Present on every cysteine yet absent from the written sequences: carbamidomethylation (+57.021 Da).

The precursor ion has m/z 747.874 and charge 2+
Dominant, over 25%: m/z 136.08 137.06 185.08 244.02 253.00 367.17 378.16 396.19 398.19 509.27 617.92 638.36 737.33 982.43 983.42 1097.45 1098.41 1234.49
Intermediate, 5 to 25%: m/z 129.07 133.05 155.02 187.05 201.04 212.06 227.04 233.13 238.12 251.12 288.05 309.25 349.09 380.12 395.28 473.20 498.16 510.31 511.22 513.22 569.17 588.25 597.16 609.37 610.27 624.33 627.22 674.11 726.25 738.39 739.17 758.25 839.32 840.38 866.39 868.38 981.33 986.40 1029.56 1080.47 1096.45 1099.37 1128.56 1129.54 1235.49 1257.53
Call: FLHDNMVEIPNR[Label:13C(6)15N(4)]
Estimated probability: 99%
Modifications: a heavy SILAC label on R12; Calculated mass: 1493.7325 Da; Bond coverage: 9 of 11; Protein: DNA ligase 3 (LIG3, P49916); Position in protein: 616-627
Fragment ions: 185.08 (y(1)), 233.13 (a(2)), 378.16 (y(3)-H2O), 380.12 (b(3)-H2O), 396.19 (y(3)), 398.19 (b(3)), 509.27 (y(4)), 510.31 (y(4) 13C), 513.22 (b(4)), 617.92 (y(10)++), 627.22 (b(5)), 638.36 (y(5)), 737.33 (y(6)), 738.39 (y(6) 13C), 758.25 (b(6)), 839.32 (b(7)-H2O), 868.38 (y(7)), 982.43 (y(8)), 983.42 (y(8) 13C), 986.40 (b(8)), 1080.47 (y(9)-NH3), 1097.45 (y(9)), 1098.41 (y(9) 13C), 1234.49 (y(10)), 1235.49 (y(10) 13C)

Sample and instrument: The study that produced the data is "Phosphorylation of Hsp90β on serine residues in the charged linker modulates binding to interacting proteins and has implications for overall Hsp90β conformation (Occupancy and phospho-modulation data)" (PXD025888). Biological source: Homo sapiens. What were the spectra measured on? Orbitrap Fusion. Expect fragment mass errors of up to 0.5 m/z.